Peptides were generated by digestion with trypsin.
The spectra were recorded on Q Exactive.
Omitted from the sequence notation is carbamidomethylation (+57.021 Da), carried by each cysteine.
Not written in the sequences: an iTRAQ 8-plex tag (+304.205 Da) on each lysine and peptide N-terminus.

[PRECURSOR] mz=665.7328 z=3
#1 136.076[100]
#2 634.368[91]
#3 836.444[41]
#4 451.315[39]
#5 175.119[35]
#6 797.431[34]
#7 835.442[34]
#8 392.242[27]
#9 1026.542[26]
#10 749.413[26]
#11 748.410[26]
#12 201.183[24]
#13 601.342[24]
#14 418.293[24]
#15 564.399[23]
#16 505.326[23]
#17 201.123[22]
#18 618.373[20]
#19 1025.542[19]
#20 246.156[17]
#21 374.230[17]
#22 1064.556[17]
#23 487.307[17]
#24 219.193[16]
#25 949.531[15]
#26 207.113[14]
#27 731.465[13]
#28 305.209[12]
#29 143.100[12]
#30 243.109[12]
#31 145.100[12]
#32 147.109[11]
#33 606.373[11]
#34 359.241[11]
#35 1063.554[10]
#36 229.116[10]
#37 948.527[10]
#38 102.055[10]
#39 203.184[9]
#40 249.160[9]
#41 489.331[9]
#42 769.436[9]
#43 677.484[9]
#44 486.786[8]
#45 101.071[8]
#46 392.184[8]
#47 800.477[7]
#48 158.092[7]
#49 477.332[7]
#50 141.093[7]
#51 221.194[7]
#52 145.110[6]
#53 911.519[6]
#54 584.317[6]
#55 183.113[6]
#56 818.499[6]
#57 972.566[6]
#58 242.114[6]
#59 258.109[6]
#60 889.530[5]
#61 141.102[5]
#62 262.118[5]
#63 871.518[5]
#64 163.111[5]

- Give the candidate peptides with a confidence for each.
  1. IAELSATAQEIIK: 0.99

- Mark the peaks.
  451.315 = y1; 564.399 = y2; 677.484 = y3; 418.293 = b1; 489.331 = b2; 618.373 = b3; 731.465 = b4; 818.499 = b5; 889.530 = b6; 800.477 = b5-H2O; 871.518 = b6-H2O; 972.566 = b7-H2O; 101.071 = Q immonium; 102.055 = E immonium; 305.209 = tag ion

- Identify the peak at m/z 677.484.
  What appears at m/z 677.484 is y3, namely the last 3 residues (IIK), charge 1+.

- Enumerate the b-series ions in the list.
  b1, b2, b3, b4, b5 and b6.

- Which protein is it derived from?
  Apolipoprotein B-100 (APOB, P04114), residues 4466 to 4478.